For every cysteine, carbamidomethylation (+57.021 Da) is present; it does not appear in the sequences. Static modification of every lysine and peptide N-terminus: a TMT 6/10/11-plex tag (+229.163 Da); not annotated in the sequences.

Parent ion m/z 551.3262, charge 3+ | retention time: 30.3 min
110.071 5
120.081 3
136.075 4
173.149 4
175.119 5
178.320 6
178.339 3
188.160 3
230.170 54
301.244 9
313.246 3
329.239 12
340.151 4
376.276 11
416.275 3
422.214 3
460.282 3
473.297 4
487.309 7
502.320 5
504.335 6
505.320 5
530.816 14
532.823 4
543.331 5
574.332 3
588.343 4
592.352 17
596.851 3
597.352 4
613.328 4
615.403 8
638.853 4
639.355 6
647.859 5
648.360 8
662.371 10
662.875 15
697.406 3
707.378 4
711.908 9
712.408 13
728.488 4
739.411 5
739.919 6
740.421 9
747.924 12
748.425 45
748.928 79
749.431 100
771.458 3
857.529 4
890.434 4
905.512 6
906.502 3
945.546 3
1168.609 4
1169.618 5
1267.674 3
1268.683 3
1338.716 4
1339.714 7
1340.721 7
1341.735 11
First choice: VMQKDSEK, 99%
Precursor mass error: -0.9 ppm; Share of listed intensity explained: 30%; Protein: 26S proteasome regulatory subunit 8 (PSMC5, P62195); Residues: 390-397; Protein's organism: Homo sapiens; Residues whose order the peaks leave open: none
Peak identities: y1+ +K = 376.276, y2+ +E = 505.320, y3+ +S = 592.352, y4+ +D = 707.378, y5++ +K = 532.823, y6++ +Q = 596.851, y7++ +M = 662.371, b1+ +V = 329.239, b2+ +M = 460.282, b3+ +Q = 588.343, b5++ +KD = 530.816, b6++ +S = 574.332, b7++ +E = 638.853, y2-H2O+ = 487.309, a1+ = 301.244, intact tag = 230.170, y6++ 13C = 597.352, b7++ 13C = 639.355, y7++ 13C = 662.875

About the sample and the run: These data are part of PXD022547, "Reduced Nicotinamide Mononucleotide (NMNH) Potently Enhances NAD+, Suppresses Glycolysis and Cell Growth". Species: Homo sapiens. For digestion, trypsin was used. Fragmentation was carried out by HCD, with Orbitrap Fusion Lumos as the instrument.